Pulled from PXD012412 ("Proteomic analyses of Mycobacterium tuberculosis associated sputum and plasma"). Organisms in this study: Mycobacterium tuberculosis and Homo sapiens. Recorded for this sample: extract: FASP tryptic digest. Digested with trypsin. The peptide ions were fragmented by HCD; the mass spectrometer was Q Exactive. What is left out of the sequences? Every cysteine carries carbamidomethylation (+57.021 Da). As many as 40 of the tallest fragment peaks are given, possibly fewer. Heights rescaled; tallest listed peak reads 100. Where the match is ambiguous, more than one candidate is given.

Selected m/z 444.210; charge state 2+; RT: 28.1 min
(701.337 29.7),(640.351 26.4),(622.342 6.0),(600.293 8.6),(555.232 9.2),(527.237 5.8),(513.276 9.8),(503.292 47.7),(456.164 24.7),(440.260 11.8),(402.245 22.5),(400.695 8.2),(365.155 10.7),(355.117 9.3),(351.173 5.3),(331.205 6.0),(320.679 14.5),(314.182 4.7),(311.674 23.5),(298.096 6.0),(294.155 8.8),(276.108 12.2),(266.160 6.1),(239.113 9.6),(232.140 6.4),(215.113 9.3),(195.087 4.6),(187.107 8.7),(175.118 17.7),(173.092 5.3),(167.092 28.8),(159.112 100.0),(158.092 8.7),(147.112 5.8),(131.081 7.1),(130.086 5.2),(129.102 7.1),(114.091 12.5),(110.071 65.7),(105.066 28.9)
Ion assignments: no ion series assigned
Ranked matches: no peptide assigned
Neutral mass: 886.405 Da